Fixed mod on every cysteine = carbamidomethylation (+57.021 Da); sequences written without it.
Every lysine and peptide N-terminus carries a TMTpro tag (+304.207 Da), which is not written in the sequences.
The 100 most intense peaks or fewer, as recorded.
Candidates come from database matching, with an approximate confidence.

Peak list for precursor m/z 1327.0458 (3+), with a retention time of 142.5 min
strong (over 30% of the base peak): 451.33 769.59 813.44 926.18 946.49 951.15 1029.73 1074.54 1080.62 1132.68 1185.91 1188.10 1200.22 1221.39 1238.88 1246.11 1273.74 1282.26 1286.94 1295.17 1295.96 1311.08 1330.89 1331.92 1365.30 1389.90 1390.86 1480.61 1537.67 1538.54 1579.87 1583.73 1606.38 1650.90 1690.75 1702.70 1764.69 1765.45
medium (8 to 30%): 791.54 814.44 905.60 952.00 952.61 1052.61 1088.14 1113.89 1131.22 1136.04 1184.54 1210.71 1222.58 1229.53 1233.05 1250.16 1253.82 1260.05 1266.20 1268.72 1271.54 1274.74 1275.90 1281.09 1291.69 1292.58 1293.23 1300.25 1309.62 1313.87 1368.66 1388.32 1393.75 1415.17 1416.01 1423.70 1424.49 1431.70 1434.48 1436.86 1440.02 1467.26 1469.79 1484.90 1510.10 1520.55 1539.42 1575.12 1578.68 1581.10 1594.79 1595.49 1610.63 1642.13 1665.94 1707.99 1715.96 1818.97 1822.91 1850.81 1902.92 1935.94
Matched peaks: 451.33 -> y1+, 791.54 -> y4+, 1132.68 -> y7+, 1389.90 -> y10+, 1818.97 -> y14+, 1221.39 -> y20++, 1583.73 -> y26++, 1690.75 -> y28++, 813.44 -> b4+, 1184.54 -> b7+, 769.59 -> b10++, 1850.81 -> b13+, 926.18 -> b13++, 1080.62 -> b16++, 1131.22 -> b17++, 1238.88 -> b19++, 1295.17 -> b20++, 1423.70 -> b23++, 1480.61 -> b24++, 1594.79 -> b26++, 1650.90 -> b27++, 1764.69 -> b29++, 1484.90 -> y11-H2O+, 1822.91 -> a13+, 1537.67 -> b10+ or b25++, 814.44 -> b4+ M+1, 1390.86 -> y10+ M+1
Candidate peptides:
- FFVDGQWTHDPSEPIVTSQLGTVNNIIQVK selected as M+1: good
Mods: only the fixed ones
Calculated mass: 3977.1184 Da
Cleavages seen: 14 of 29
Measured neutral mass: 3978.116 Da (M+1 peak)
Residues the ladder does not order: F1-F2, V3-D4, G5-W7, T8-D10, P11-E13, P14-V16, S18-Q19, G21-V23, N25-I26, Q28-V29

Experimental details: Taxon: Homo sapiens. Conditions of this sample: strain: HEK293A; material: cells; extract: streptavidin pulldown of biotinylated proteins; multiplexed conditions: Galphaq(Q209L)-TurboID, Galphaq(wild type)-TurboID, TurboID-CaaX control. Digested with trypsin. Recorded with CID fragmentation (instrument: Orbitrap Fusion). The fragment scans are low resolution (about ±0.5 m/z).